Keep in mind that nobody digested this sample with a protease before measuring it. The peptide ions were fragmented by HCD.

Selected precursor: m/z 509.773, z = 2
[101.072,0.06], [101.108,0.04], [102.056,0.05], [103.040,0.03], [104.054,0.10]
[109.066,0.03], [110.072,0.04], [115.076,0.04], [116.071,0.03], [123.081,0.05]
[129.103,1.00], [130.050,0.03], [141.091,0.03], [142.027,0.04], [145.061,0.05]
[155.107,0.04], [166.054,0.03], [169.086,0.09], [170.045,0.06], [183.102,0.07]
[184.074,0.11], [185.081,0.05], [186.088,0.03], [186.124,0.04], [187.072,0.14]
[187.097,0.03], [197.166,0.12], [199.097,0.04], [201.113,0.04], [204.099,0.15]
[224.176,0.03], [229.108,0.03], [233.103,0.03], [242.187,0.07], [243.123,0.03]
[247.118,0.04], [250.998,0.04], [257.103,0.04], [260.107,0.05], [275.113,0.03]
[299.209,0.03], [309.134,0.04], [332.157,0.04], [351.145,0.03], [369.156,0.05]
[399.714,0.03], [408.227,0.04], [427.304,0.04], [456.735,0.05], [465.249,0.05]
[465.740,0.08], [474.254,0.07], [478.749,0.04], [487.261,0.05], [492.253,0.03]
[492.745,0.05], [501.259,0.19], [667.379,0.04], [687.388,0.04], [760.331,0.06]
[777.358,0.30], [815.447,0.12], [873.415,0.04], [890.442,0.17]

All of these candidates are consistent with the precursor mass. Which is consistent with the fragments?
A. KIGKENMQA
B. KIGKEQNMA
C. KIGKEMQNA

Option C, KIGKEMQNA.

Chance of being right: 99%
Ions assigned:
777.36	y7
501.26	parent-NH3²⁺
890.44	y8
204.10	y2
187.07	y2-NH3
815.45	b7
104.05	M immonium
242.19	b2
101.07	Q immonium
760.33	y7-NH3
456.74	b8-NH3²⁺
102.06	E immonium
465.25	b8²⁺
687.39	b6
101.11	a1
427.30	b4
332.16	y3
408.23	b7²⁺
873.42	y8-NH3
399.71	b7-NH3²⁺
186.09	y2-H2O
299.21	b3
224.18	b2-H2O